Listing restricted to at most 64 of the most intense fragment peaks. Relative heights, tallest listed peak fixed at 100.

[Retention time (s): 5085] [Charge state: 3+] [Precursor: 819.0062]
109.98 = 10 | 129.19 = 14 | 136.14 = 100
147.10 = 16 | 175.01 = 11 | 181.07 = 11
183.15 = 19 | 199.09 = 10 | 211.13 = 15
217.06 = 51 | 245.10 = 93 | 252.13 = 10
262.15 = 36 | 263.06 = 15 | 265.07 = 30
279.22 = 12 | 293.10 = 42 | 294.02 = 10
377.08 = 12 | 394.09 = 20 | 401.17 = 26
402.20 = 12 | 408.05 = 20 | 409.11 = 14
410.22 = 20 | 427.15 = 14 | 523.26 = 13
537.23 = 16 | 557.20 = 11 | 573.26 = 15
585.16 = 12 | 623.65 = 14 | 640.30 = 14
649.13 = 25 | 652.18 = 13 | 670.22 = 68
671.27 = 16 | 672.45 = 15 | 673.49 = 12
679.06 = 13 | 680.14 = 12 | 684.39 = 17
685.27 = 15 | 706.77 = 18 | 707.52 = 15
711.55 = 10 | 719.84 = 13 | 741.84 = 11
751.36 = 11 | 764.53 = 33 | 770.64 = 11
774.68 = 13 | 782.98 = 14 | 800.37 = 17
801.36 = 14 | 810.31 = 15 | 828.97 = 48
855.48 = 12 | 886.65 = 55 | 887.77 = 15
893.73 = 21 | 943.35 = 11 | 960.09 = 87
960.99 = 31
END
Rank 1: DEYEFDEDDEQDRVPPVDDK (0.99)
Modified residues: none
Elemental formula: C103H147N25O45
Theoretical neutral mass: 2453.9983 Da
Explained intensity: 51%
Cleavages seen: 12 of 19
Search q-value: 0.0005
From protein: Ankyrin repeat domain-containing protein 11 (Ankrd11, E9Q4F7)
Precursor neutral mass: 2453.997 Da
Order not fixed by the main ion series: D1-E2, D9-V14, P16-V17
Ions assigned: 136.14 (immonium Y); 245.10 (b2); 960.09 (y16 2+); 670.22 (y6); 886.65 (y15 2+); 217.06 (a2); 828.97 (y14 2+); 262.15 (y2); 764.53 (y13 2+); 408.05 (b3); 706.77 (y12 2+); 684.39 (b5); 671.27 (y6 13C); 147.10 (y1); 537.23 (b4); 573.26 (y5); 640.30 (y11-H2O 2+ or y16 3+); 377.08 (y3); 751.36 (y7-H2O)

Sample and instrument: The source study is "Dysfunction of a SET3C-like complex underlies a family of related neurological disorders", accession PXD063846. The biological source of the sample is Mus musculus. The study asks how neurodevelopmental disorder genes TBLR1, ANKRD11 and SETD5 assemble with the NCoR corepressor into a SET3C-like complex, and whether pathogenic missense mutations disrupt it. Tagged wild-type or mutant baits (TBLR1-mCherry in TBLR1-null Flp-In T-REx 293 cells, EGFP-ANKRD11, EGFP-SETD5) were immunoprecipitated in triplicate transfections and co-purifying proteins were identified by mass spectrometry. The sample: material: cells; treatment: bait: wild-type EGFP-ANKRD11. Digestion of the proteins employed trypsin. Fragment ions were generated by HCD. Fragment m/z values are accurate only to about 0.5.